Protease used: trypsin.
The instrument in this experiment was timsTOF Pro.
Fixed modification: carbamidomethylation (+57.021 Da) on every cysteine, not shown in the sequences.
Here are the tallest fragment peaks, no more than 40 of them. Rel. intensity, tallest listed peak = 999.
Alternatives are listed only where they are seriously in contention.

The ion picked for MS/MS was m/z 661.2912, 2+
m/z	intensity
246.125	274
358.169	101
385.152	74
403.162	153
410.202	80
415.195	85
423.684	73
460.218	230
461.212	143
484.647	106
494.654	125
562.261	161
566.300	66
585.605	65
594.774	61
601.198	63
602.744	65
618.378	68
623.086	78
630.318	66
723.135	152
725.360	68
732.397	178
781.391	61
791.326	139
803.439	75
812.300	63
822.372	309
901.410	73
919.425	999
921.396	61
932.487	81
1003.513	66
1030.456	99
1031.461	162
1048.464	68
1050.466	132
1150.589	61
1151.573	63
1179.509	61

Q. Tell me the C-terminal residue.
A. Lysine, symbol K.

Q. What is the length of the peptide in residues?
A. Residue count: 11.

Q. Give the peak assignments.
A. 461.212: y(4), 562.261: y(5) +T, 822.372: y(7) +PY, 919.425: y(8) +P, 460.218: y(8)²⁺, 1048.464: y(9) +E, 403.162: b(3) +CLE, 901.410: y(8)-H2O, 1030.456: y(9)-H2O, 385.152: b(3)-H2O, 246.125: a(2)

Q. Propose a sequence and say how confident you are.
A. CLEPPYTGPCK
Match confidence: 99%

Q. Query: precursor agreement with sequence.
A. By calculation the m/z is 661.2994, which means an error of -12.4 ppm.

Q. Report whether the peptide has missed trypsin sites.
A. There are none.

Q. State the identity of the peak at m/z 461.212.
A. You are looking at y(4) at m/z 461.212, which corresponds to the last 4 residues (GPCK), charge 1+.